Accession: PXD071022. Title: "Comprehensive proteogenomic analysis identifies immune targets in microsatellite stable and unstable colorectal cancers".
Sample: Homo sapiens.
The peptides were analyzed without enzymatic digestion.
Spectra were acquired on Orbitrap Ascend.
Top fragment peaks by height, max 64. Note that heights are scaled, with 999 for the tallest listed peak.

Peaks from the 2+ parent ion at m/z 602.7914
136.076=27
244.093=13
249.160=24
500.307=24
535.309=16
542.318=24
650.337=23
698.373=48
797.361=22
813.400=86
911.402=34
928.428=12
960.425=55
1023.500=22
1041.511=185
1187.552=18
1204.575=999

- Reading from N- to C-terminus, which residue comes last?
  Y (tyrosine).

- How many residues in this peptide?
  Number of residues: 9.

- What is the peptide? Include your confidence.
  YIDDRGFRY
ID confidence: 0.99

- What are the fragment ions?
  prec 1204.575; y8 1041.511; y6 813.400; y5 698.373; y7-NH3 911.402; immonium Y 136.076; a2 249.160; b8 1023.500; y7 928.428

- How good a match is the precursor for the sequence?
  The computed m/z is 602.7909; the error is therefore +0.8 ppm.